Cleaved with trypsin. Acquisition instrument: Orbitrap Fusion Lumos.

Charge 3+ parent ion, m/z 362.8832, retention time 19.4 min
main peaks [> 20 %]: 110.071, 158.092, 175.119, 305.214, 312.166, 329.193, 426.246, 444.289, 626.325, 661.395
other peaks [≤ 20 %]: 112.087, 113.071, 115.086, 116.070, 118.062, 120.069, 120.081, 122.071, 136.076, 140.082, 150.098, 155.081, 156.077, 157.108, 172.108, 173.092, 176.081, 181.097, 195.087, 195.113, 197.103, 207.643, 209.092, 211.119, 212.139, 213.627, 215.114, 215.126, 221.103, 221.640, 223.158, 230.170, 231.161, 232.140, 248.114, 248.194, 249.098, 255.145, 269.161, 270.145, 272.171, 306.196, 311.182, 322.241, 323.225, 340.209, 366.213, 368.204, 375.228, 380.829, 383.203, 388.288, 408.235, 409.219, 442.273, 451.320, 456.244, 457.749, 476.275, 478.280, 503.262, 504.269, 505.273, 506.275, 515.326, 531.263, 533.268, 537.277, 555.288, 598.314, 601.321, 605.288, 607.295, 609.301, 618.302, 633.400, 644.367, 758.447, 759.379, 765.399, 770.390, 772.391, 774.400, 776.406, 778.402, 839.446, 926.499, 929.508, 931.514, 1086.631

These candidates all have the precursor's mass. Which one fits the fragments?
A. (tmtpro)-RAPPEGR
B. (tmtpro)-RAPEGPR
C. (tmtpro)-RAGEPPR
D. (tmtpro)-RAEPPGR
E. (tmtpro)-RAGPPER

(tmtpro)-RAEPPGR, labeled D. b and y ions matched: 6 for A, 8 for B, 6 for C, 10 for D and 4 for E.

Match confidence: secure, 99%
What each peak is: 112.087 R-NH3 immonium, 157.108 y1-H2O, 158.092 y1-NH3, 175.119 y1, 213.627 y4^2, 215.114 y2-NH3, 231.161 b1^2, 232.140 y2, 305.214 intact tag, 311.182 y3-H2O, 312.166 y3-NH3, 329.193 y3, 408.235 y4-H2O, 409.219 y4-NH3, 426.246 y4, 515.326 b2-NH3, 537.277 y5-H2O, 555.288 y5, 609.301 y6-NH3, 626.325 y6, 633.400 a3, 644.367 b3-NH3, 661.395 b3, 758.447 b4, 1086.631 prec